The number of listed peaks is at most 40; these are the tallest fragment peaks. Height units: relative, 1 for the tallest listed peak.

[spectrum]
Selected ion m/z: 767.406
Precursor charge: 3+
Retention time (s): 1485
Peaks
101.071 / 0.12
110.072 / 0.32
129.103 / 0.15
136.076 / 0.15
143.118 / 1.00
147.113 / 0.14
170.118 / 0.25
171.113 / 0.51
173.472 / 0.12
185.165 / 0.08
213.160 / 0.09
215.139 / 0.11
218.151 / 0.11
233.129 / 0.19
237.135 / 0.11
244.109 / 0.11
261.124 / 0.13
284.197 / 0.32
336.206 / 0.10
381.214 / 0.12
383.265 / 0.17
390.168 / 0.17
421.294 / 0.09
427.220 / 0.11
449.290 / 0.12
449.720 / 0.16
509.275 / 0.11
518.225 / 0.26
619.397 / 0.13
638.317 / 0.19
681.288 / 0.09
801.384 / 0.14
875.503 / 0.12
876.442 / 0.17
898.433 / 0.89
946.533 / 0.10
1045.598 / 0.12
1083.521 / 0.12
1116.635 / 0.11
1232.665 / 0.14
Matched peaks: 147.113: y1, 218.151: y2, 381.214: y3, 509.275: y4, 638.317: y5, 801.384: y6, 898.433: y7, 449.720: y7²⁺, 1083.521: y9, 171.113: b2, 284.197: b3, 383.265: b4, 619.397: b6, 1045.598: b9, 1116.635: b10, 129.103: y1-H2O, 143.118: a2, 185.165: internal VL-CO, 213.160: internal VL, 233.129: internal PY-CO, 237.135: internal VH, 261.124: internal PY, 336.206: internal VVH, 390.168: internal PYE, 427.220: internal PDK[hydroxyisobutyryl], 449.290: internal LVVH, 518.225: internal QPYE, 681.288: internal PYEQY, 101.071: imm. Q, 110.072: imm. H, 136.076: imm. Y
ID: AVLVVHPDK[hydroxyisobutyryl]ATGQPYEQYAK [fairly high, 90%]
Modifications: hydroxyisobutyrylation on K9; Chemical formula: C105H162N26O32; Share of listed intensity explained: 84%; Observed mass: 2299.196 Da; Stretches of unproven order: A1-V2, V5-H6, P7-K9, G12-Q13

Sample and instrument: In terms of species, the sample is from Mus musculus. The study examines how lactate accumulating during the ischemia stage of ischemic stroke affects brain injury through protein lysine lactylation. Label-free proteome and lactylproteome profiling compared mouse ischemic cortex from sham mice, mice after 6 h ischemia, and mice after 1.5 h ischemia plus 24 h reperfusion, with three replicates per group. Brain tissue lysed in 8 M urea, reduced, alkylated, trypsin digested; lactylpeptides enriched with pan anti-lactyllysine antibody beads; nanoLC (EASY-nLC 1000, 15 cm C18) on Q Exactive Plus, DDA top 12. Protease for the digest: trypsin. Tandem mass spectra were obtained on Q Exactive Plus by means of HCD fragmentation.